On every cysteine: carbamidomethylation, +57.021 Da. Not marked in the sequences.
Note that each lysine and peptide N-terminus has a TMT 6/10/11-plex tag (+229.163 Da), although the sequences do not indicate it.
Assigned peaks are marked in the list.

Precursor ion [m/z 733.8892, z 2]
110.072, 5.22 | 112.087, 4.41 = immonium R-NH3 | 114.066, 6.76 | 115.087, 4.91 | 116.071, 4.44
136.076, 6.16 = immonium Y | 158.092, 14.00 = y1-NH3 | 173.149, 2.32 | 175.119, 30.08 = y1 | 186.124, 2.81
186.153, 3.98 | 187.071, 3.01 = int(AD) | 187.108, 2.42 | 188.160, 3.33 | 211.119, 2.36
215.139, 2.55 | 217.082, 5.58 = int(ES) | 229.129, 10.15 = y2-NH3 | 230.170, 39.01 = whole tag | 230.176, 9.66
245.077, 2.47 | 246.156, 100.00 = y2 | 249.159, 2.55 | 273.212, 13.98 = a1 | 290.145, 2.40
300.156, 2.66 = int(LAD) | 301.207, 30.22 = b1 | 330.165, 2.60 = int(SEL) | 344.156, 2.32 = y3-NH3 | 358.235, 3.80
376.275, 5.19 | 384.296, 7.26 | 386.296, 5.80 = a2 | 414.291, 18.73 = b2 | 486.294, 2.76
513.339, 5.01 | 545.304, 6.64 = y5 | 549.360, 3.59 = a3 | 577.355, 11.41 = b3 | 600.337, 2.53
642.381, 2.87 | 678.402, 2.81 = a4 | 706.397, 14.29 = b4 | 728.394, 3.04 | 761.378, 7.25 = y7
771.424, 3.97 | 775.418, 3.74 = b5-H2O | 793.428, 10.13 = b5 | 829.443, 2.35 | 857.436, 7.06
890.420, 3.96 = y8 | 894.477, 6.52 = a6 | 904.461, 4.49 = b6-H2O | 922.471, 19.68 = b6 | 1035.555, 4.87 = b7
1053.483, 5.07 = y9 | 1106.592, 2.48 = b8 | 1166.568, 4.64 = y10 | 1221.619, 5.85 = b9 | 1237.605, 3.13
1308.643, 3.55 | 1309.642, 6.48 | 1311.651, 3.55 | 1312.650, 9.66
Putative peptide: ALYESELADAR
Chance of being right: 99%
Modified residues: only the fixed ones; Elemental formula: C61[13C]4H104N15[15N]O22; Calculated monoisotopic mass: 1465.7616 Da; Bond coverage: 10 of 10; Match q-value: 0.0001; From protein: Lamin-B2 (LMNB2, Q03252); Protein positions: 94-104; Observed mass: 1465.764 Da

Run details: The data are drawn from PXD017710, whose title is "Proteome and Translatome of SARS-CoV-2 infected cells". Source species: Homo sapiens. Experimental condition: run type: fraction series; material: cells; fraction: 1. The sample was digested using trypsin. Peptides were fragmented with HCD and the spectra were recorded on Q Exactive HF.